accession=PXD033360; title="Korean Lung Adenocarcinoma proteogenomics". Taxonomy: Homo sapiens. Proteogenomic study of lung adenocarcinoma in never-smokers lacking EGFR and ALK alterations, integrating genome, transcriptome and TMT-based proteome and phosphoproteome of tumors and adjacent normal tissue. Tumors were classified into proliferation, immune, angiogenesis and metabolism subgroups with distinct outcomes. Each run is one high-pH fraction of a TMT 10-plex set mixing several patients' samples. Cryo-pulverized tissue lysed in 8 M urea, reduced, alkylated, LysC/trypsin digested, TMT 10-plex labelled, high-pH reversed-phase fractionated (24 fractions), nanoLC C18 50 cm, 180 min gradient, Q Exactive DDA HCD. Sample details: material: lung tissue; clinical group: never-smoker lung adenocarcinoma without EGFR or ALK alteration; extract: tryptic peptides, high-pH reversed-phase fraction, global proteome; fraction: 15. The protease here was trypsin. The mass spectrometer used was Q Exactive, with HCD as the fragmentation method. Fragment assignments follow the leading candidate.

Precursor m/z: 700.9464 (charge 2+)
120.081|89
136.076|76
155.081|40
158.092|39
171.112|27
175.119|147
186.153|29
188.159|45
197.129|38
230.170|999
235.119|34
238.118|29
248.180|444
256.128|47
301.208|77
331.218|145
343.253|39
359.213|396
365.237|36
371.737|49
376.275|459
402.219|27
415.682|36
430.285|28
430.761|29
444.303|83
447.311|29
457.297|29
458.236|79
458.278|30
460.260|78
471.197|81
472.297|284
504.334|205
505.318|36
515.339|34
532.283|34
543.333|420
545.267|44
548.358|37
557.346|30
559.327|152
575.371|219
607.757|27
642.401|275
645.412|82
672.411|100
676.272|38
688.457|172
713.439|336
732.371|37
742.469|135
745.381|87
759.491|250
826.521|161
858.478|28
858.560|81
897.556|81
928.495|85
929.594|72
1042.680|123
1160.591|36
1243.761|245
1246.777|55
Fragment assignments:
m/z 376.275: y_1
m/z 504.334: y_2
m/z 575.371: y_3
m/z 688.457: y_4
m/z 759.491: y_5
m/z 858.560: y_6
m/z 929.594: y_7
m/z 1042.680: y_8
m/z 359.213: b_1
m/z 472.297: b_2
m/z 543.333: b_3
m/z 642.401: b_4
m/z 713.439: b_5
m/z 826.521: b_6
m/z 897.556: b_7
m/z 742.469: y_5-NH3
m/z 371.737: y_5-NH3++
m/z 331.218: a_1
m/z 444.303: a_2
m/z 515.339: a_3
m/z 171.112: internal AV
m/z 230.170: cleaved tag
Candidate: [TMT6plex]-ELAVALAQK[TMT6plex] (0.99)
Modified residues: a TMT 6/10/11-plex tag on the N-terminus and a TMT 6/10/11-plex tag on K9
Precursor error: -1.6 ppm
Cleavages seen: 8 of 8
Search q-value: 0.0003
From protein: Mesothelin (MSLN, Q13421)
Protein positions: 84-92